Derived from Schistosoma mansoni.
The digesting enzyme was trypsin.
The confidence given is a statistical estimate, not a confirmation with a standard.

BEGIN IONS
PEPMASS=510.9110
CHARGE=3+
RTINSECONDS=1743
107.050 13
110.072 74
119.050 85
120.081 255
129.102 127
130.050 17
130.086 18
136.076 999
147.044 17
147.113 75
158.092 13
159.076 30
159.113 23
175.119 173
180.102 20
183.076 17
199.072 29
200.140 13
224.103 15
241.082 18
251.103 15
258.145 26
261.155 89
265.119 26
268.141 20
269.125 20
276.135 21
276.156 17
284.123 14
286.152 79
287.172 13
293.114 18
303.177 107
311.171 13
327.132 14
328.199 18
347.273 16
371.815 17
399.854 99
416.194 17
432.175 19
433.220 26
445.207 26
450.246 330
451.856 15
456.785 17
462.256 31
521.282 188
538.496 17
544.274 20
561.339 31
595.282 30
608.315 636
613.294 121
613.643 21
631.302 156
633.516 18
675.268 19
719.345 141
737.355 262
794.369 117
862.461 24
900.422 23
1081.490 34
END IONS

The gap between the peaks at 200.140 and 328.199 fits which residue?
gap=128.059; residue=glutamine (Q); residue mass=128.059

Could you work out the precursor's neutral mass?
Neutral mass: 1529.711 Da; formula: (m/z − 1.00728) × 3.

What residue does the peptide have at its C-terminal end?
That is arginine (R).

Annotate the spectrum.
| m/z | ion |
|---|---|
| 120.081 | imm(F) |
| 136.076 | imm(Y) |
| 158.092 | y1-NH3+ |
| 159.076 | int. SA |
| 175.119 | y1+ |
| 200.140 | b2+ |
| 251.103 | int. SY |
| 265.119 | int. YE-CO |
| 276.135 | int. FQ |
| 286.152 | y2-NH3+ |
| 293.114 | int. YE |
| 303.177 | y2+ |
| 311.171 | b3-NH3+ |
| 328.199 | b3+ |
| 432.175 | int. QESS |
| 433.220 | y3-NH3+ |
| 450.246 | y3+ |
| 521.282 | y4+ |
| 544.274 | b5+ |
| 608.315 | y5+ |
| 613.294 | b6-H2O+ |
| 631.302 | b6+ |
| 719.345 | y6-H2O+ |
| 737.355 | y6+ |
| 794.369 | b7+ |
| 900.422 | y7+ |
| 1081.490 | b10+ |

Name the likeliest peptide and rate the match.
KAQESSYESAFQR, 0.99

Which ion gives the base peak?
The peak at m/z 136.076 is imm(Y): the immonium ion of tyrosine.

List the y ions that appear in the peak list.
y1, y2, y3, y4, y5, y6 and y7.

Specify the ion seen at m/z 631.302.
The ion b6+ gives the peak at m/z 631.302; it corresponds to the first 6 residues (KAQESS), charge 1+.